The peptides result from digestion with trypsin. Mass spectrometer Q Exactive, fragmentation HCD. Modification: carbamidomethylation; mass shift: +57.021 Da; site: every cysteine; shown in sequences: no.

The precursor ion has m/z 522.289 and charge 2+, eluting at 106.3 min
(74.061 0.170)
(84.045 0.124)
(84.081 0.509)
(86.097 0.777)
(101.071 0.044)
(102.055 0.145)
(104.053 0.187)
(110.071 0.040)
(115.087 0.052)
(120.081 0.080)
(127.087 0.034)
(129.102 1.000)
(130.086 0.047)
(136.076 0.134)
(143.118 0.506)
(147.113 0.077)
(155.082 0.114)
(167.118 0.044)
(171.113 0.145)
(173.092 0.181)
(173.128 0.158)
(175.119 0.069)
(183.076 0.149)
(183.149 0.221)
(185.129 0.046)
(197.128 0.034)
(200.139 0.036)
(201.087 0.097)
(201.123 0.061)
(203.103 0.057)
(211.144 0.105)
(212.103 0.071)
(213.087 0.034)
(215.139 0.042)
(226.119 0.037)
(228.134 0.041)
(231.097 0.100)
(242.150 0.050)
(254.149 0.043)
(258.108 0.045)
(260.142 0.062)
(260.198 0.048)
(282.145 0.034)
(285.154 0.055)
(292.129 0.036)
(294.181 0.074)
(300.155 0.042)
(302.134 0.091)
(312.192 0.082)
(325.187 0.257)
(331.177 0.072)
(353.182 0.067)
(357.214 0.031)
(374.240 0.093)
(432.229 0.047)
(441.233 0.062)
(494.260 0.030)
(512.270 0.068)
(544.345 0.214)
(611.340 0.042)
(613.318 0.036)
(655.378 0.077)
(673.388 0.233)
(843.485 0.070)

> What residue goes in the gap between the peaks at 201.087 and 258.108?
The two peaks differ by 57.021; this matches glycine (G), residue mass 57.021.

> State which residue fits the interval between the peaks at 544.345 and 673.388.
The separation is 129.043, consistent with glutamate (E) at residue mass 129.043.

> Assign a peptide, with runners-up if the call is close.
1) EAGIEGINIK [secure, 99%]

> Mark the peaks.
147.113 y1 +K, 260.198 y2 +I, 374.240 y3 +N, 544.345 y5 +GI, 673.388 y6 +E, 843.485 y8 +GI, 201.087 b2 +EA, 258.108 b3 +G, 129.102 y1-18, 130.086 y1-17, 357.214 y3-17, 655.378 y6-18, 183.076 b2-18, 353.182 b4-18, 102.055 a1, 173.092 a2, 242.150 int AGI, 282.145 int GIE-18, 285.154 int GIN, 300.155 int GIE, 84.045 immonium E-18, 84.081 immonium K-17, 86.097 immonium L/I

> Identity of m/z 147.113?
That's y1 at m/z 147.113, in other words the last residue (K), charge 1+.

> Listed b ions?
b2 and b3.